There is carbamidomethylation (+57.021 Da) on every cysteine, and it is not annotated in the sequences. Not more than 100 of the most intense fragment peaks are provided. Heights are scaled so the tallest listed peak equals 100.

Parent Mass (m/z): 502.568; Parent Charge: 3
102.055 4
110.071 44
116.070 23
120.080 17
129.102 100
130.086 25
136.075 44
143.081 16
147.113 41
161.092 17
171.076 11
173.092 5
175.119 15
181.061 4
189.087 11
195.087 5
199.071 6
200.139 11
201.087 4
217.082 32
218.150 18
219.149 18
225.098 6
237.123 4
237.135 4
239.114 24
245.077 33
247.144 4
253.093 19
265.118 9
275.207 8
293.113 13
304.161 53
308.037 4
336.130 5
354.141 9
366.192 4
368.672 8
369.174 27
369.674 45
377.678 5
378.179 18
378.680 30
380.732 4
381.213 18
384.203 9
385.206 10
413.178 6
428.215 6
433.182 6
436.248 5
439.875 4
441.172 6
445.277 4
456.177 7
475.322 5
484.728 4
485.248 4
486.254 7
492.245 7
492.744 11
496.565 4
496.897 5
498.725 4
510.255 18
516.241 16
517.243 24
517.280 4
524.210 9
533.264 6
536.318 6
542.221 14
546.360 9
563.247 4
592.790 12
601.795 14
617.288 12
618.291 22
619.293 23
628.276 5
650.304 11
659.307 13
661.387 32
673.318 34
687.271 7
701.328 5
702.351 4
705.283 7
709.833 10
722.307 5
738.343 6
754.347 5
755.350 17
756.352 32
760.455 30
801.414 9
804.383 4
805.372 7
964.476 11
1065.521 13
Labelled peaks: y1-H2O 129.102, immonium Y 136.075, immonium H 110.071, y1 147.113, y5 673.318, y1-NH3 130.086, y3 381.213, y2 218.150, y4 510.255, a2 161.092, b5 542.221, y9^2 601.795, y8 1065.521, y10^2 659.307, y9-H2O^2 592.790, b2 189.087, y10-H2O^2 650.304, y2-H2O 200.139, y7 964.476, b2-H2O 171.076, y11^2 709.833, y6 801.414, b5-H2O 524.210, internal TDH 354.141, b6 705.283, b6-H2O 687.271, y4-H2O 492.245, internal YEY 456.177, a4 413.178, b4 441.172, y8^2 533.264, internal TDH-H2O 336.130, parent-NH3^3 496.897, immonium E 102.055, y10^3 439.875, parent-H2O^3 496.565, b9^2 563.247, b8^2 498.725
Proposed sequence: STDHTYKYEYAK
Estimated probability: 99%
Bonds covered: 11 of 11 | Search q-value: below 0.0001 | Order not fixed by the main ion series: none

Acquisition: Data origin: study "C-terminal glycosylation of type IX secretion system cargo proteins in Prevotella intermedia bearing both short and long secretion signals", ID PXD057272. In terms of species, the sample is from Prevotella intermedia ATCC 25611 = DSM 20706. Experimental condition: strain: ATCC 25611; medium: brain-heart infusion and tryptic soy broth with hemin, vitamin K and cysteine; time: 24 h growth. The protein sample was treated with trypsin for digestion. Instrument for these spectra: Orbitrap Fusion Lumos.